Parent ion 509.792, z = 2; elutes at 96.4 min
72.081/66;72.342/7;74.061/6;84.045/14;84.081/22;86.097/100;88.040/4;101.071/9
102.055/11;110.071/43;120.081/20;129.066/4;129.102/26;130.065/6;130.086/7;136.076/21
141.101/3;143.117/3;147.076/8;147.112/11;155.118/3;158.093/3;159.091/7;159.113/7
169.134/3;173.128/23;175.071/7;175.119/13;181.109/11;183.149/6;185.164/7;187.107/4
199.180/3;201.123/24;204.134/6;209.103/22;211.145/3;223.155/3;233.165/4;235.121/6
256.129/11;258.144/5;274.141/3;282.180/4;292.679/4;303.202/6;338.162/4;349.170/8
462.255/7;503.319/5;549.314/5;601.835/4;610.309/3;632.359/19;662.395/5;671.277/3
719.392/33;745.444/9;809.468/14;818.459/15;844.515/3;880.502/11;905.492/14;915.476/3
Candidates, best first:
1) LSVSGLLSDK (0.99)
PTMs: none | Formula: C44H79N11O16 | Theoretical neutral mass: 1017.5706 Da | Matched intensity: 53% | Backbone bonds with an ion: 7 of 9 | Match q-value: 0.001 | Precursor neutral mass: 1017.569 Da | Residues the ladder does not order: G5-L6, S8-D9
Matched peaks:
86.097	Imm-L/I
72.081	Imm-V
719.392	y7+
129.102	y1-H2O+
201.123	b2+
173.128	a2+
84.081	Imm-K-NH3
632.359	y6+
818.459	y8+
905.492	y9+
147.112	y1+
349.170	y3+
159.113	int. SV-CO
462.255	y4+
130.086	y1-NH3+
258.144	int. SGL
282.180	b3-H2O+
187.107	int. SV
88.040	Imm-D
Likely also present: SSVLESIVGK, 2+, precursor 509.79. Ions: b2+ 175.071, y2+ 204.134, b3+ 274.141, y3+ 303.202, y5+ 503.319, y7+ 745.444, y8+ 844.515

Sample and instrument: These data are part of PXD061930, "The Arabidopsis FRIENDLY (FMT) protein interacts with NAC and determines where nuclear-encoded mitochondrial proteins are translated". The biological source of the sample is Arabidopsis thaliana. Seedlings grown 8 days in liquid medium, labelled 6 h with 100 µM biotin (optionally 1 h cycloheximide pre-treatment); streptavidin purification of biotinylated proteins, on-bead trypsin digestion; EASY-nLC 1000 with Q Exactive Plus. Sample details: material: seedlings; time: 8 days growth, 6 h biotin labelling; medium: liquid medium; extract: streptavidin-purified biotinylated proteins, on-bead trypsin digest. The digesting enzyme was trypsin. The experiment used Q Exactive Plus as its mass spectrometer.